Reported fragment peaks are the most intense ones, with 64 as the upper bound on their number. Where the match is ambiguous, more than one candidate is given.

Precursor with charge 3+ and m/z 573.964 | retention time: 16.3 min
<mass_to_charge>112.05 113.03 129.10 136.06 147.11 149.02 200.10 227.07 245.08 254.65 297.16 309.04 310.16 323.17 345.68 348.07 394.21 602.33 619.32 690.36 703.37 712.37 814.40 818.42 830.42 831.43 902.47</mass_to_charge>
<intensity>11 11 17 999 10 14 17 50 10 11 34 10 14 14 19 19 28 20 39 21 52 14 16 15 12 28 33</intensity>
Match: PAQPPQAQAQTAQQQK (99%)
Modified residues: none | Chemical formula: C72H118N24O25 | Explained intensity: 22% | Protein match: Fos-related antigen 1 (Fosl1, P48755) | Protein positions: 21-36 | Precursor neutral mass: 1718.870 Da
Assignments: 129.10 y1-H2O | 147.11 y1 | 297.16 b3 | 323.17 internal QPP | 394.21 b4 | 602.33 y5 | 619.32 b6 | 690.36 b7 | 703.37 y6 | 712.37 y13++ | 814.40 y7-NH3 | 818.42 b8 | 831.43 y7 | 902.47 y8

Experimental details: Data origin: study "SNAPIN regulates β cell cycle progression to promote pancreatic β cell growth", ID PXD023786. The sample was obtained from Mus musculus. Sample conditions: strain: Min6; material: pancreatic beta cell line cells; treatment: anti-Flag pull-down; extract: Flag immunoprecipitation eluate. Proteins were digested with trypsin. MS2 spectra: HCD, acquired on Orbitrap Fusion Lumos.